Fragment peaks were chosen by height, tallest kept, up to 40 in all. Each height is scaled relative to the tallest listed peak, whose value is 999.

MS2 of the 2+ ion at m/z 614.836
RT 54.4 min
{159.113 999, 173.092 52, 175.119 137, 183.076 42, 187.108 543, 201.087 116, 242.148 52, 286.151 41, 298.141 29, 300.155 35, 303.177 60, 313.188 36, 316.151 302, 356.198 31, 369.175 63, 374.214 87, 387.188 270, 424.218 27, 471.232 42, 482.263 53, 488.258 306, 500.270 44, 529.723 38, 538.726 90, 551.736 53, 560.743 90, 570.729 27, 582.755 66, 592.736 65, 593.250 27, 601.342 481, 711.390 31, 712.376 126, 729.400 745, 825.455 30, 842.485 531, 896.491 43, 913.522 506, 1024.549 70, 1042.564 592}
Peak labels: 159.113 a2+, 729.400 y6+, 1042.564 y9+, 187.108 b2+, 842.485 y7+, 913.522 y8+, 601.342 y5+, 488.258 y4+, 316.151 b3+, 387.188 b4+, 175.119 y1+, 712.376 y6-NH3+, 201.087 internal EA, 374.214 y3+, 1024.549 y9-H2O+, 369.175 b4-H2O+, 303.177 y2+, 482.263 b5-H2O+, 173.092 internal EA-CO, 242.148 internal LQ, 500.270 b5+, 896.491 y8-NH3+, 183.076 internal EA-H2O, 471.232 y4-NH3+, 286.151 y2-NH3+, 313.188 internal ALQ, 300.155 internal VEA, 825.455 y7-NH3+, 298.141 b3-H2O+
Best candidate: SVEALQLNAQR (prob. 99%)
Mods: none | Neutral mass: 1227.657 Da | Order not fixed by the main ion series: S1-V2

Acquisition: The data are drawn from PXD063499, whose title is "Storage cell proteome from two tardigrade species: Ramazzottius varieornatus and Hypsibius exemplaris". The study covers Ramazzottius varieornatus and Hypsibius exemplaris. Sample details: material: storage cells; treatment: starved 48 h. For digestion, trypsin was used. Acquisition: HCD on Orbitrap Exploris 480.